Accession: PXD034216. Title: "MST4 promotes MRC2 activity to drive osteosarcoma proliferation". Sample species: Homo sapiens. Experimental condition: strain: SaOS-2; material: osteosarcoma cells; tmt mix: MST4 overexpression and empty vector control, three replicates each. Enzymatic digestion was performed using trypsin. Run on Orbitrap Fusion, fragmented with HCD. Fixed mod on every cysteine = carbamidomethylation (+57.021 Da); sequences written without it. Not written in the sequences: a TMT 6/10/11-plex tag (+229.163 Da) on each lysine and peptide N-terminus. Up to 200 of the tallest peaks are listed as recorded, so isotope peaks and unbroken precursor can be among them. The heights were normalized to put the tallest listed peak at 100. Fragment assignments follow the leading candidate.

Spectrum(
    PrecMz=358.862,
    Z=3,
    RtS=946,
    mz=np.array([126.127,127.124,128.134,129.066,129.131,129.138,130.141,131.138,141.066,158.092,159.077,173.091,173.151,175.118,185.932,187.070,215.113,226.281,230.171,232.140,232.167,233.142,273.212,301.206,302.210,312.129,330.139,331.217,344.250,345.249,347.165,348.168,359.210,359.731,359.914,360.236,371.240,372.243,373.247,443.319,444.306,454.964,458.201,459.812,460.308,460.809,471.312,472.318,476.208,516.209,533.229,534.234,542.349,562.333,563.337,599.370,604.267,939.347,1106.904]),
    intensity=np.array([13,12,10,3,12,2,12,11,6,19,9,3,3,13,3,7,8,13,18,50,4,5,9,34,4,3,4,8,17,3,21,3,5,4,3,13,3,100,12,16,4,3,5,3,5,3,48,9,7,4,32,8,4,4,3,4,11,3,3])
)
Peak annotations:
175.12 y1 +R
232.14 y2 +G
347.17 y3 +D
476.21 y4 +E
533.23 y5 +G
604.27 y6 +A
301.21 b1 +A
372.24 b2 +A
471.31 b3 +V
542.35 b4 +A
599.37 b5 +G
158.09 y1-NH3
215.11 y2-NH3
330.14 y3-NH3
458.20 y4-H2O
273.21 a1
344.25 a2
443.32 a3
129.07 internal AG
159.08 internal GE-CO
187.07 internal GE
230.17 whole tag
126.13 reporter ion
127.12 reporter ion
128.13 reporter ion
129.13 reporter ion
129.14 reporter ion
130.14 reporter ion
131.14 reporter ion
233.14 y2+i
302.21 b1+i
348.17 y3+i
373.25 b2+i
472.32 b3+i
534.23 y5+i
Peptide call: AAVAGEDGR (near certain, 99%)
Monoisotopic mass: 1073.5668 Da
Bond coverage: 8 of 8
Measured neutral mass: 1073.564 Da
Order taken from the database: none